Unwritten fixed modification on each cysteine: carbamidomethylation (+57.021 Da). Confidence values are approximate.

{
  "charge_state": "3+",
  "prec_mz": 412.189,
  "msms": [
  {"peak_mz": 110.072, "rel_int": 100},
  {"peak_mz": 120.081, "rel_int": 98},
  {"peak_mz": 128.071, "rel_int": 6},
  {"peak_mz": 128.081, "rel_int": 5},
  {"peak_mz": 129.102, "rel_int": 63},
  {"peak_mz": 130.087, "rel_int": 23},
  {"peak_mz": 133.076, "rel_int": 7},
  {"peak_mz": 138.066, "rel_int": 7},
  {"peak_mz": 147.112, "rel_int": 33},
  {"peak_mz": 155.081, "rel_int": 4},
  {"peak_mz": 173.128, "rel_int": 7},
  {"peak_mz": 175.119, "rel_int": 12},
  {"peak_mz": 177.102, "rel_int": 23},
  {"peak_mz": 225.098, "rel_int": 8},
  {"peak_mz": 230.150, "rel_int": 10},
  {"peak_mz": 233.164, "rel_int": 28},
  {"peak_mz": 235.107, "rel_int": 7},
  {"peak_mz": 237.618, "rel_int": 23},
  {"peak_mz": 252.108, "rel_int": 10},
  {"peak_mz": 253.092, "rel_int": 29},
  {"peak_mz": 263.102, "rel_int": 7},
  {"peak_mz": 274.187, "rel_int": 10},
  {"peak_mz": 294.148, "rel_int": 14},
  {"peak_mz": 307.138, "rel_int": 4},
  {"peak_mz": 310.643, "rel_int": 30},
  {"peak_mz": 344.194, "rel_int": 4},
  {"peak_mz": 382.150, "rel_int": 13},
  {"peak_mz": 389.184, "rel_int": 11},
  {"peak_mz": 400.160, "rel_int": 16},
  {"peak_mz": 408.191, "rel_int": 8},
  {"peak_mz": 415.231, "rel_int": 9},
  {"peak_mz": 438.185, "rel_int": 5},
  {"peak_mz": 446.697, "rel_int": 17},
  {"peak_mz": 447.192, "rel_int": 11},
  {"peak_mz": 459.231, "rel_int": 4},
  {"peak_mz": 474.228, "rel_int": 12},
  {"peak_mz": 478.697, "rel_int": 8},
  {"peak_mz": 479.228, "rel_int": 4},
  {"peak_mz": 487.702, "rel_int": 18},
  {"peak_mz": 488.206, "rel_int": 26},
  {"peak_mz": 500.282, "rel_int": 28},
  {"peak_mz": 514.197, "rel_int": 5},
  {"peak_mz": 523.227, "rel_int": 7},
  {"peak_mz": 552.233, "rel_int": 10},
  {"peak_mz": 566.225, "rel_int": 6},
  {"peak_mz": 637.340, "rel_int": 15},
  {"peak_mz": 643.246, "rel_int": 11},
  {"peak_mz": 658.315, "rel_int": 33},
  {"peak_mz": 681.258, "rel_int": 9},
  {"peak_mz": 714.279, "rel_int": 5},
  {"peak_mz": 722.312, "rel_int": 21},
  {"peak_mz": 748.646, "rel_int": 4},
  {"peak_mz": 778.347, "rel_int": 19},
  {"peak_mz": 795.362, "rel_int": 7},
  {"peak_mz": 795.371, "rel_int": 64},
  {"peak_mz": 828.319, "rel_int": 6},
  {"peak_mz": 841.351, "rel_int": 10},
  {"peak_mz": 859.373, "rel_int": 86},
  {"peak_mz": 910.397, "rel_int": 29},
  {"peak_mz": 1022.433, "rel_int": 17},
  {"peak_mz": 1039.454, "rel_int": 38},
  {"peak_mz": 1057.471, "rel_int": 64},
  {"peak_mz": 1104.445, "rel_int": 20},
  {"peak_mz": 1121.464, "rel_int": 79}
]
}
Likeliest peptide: IFDHNEANM[Oxidation]K (0.99)
Elemental formula: C52H79N15O18S | Protein match: Apolipoprotein Bb, tandem duplicate 1 isoform X1 (apobb.1, A0A8M2B7H0) | Neutral mass: 1233.545 Da
Annotation: 110.07 (H immonium); 120.08 (F immonium); 859.37 (y7); 1121.46 (y9); 1057.47 (y9-CH4SO); 795.37 (y7-CH4SO); 129.10 (y1-H2O); 658.32 (y6-CH4SO); 147.11 (y1); 253.09 (internal DH); 910.40 (y8-CH4SO); 233.16 (a2); 130.09 (y1-NH3); 722.31 (y6); 1104.45 (y9-NH3); 487.70 (y8^2); 400.16 (internal FDH); 294.15 (y2); 252.11 (internal HN); 230.15 (y2-CH4SO); 552.23 (y9-H2O^2); 415.23 (y4-CH4SO); 478.70 (y8-H2O^2); 408.19 (y3); 225.10 (internal DH-CO); 235.11 (internal FD-CO); 263.10 (internal FD); 479.23 (y4); 344.19 (y3-CH4SO)

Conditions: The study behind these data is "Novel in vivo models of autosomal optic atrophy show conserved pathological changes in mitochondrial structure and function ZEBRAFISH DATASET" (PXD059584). The sample derives from Danio rerio. Conditions of this sample: material: larval heads. The proteins were cleaved with trypsin. The peptides were measured on Q Exactive. The software merged each recognised isotope cluster into one peak at charge 1.